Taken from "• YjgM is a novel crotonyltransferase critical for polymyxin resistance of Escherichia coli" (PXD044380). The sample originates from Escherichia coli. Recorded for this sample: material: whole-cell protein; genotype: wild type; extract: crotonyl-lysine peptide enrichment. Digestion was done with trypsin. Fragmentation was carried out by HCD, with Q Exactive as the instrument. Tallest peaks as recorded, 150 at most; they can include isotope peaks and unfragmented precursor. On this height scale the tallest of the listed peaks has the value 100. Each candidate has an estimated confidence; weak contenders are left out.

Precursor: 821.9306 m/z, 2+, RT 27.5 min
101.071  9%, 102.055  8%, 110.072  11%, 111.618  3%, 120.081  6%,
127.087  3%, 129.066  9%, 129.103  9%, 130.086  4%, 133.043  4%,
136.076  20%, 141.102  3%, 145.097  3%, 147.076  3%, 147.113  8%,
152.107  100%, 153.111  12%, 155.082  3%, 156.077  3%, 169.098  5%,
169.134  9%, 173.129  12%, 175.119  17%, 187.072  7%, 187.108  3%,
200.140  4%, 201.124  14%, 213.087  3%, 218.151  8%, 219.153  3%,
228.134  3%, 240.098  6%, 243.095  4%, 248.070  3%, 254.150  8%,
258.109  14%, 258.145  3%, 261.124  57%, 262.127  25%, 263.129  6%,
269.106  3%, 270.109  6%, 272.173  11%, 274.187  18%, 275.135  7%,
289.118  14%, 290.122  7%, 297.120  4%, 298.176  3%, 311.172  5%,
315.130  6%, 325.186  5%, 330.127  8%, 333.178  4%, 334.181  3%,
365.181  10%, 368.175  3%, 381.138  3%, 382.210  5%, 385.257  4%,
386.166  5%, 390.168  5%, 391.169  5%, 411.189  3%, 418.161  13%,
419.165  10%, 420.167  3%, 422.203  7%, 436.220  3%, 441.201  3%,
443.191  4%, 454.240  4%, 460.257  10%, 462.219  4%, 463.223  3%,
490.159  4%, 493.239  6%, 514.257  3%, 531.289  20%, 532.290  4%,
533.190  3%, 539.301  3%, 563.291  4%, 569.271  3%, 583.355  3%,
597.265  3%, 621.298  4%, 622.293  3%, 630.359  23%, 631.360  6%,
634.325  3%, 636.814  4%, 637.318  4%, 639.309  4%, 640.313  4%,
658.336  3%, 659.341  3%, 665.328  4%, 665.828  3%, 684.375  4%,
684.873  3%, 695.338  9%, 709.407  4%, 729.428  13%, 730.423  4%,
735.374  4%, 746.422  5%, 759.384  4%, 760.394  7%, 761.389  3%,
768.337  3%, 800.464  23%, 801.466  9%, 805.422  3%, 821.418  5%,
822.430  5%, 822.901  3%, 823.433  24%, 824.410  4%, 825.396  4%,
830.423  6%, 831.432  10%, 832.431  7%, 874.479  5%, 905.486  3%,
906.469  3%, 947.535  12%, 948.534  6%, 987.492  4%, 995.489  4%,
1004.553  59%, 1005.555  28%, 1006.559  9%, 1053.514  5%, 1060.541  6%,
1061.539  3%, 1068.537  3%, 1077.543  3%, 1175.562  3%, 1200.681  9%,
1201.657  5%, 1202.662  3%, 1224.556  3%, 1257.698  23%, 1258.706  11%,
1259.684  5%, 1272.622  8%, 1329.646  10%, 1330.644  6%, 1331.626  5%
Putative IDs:
- AGEQGK[Crotonyl]GFAVVAGEVR: 0.99
Modified residues: crotonylation on K6 | Calculated monoisotopic mass: 1641.8475 Da | Precursor error: -0.5 ppm | Explained intensity: 35% | Bonds covered: 13 of 15 | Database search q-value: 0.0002 | Protein match: Aerotaxis receptor (aer, P50466) | Residues the ladder does not order: A1-G2, G13-E14
Ion assignments:
y(10)+: 1004.553
y(10)+ M+1: 1005.555
y(6)+: 630.359
y(8)+: 800.464
y(12)+: 1257.698
y(5)+: 531.289
y(2)+: 274.187
y(1)+: 175.119
b(3)+: 258.109
y(7)+: 729.428
y(9)+: 947.535
y(12)+ M+1: 1258.706
y(4)+: 460.257
b(2)+: 129.066
y(11)+: 1200.681
a(2)+: 101.071
y(10)+ M+2: 1006.559
y(8)+ M+1: 801.466
imm. E: 102.055
b(8)++: 422.203
b(3)-H2O+: 240.098
int(GEQ): 315.130
imm. F: 120.081
y(6)+ M+1: 631.360
y(9)+ M+1: 948.534
b(4)+: 386.166
int(GK[Crotonyl]G): 311.172
int(QGK[Crotonyl]): 382.210
y(5)+ M+1: 532.290
b(5)+: 443.191
y(13)-H2O++: 684.375
int(GEQ-H2O): 297.120
b(6)-H2O+: 621.298
b(10)-H2O+: 995.489
b(8)-H2O+: 825.396
b(6)+: 639.309
y(13)-H2O++ M+1: 684.873
y(5)-NH3+: 514.257
int(VAG): 228.134